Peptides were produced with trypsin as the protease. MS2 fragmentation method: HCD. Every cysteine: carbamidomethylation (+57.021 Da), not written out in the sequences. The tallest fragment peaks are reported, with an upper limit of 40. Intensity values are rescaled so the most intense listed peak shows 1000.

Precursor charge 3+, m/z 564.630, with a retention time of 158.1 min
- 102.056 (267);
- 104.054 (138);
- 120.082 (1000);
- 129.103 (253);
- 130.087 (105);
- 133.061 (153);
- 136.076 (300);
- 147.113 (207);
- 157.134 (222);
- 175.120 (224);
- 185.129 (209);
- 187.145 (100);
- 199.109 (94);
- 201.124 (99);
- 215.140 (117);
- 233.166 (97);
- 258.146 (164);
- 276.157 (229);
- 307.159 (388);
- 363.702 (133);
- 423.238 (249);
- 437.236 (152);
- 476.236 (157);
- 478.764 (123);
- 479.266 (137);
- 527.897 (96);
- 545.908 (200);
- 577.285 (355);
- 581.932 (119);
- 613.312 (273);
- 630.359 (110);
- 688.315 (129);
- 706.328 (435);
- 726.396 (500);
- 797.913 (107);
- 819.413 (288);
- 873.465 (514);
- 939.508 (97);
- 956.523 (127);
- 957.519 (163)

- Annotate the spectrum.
  Imm-F 120.082; b7+ 873.465; b6+ 726.396; y6+ 706.328; b5++ 307.159; y5+ 577.285; y7+ 819.413; b5+ 613.312; Imm-E 102.056; y1-H2O+ 129.103; y2+ 276.157; y1+ 147.113; y2-H2O+ 258.146; y4+ 476.236; b7++ 437.236; b6++ 363.702; y6-H2O+ 688.315; y13++ 797.913; y1-NH3+ 130.087

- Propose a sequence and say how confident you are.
  PFRPDLFLETAEEK (99%)

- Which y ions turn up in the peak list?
  y1, y2, y4, y5, y6, y7 and y13.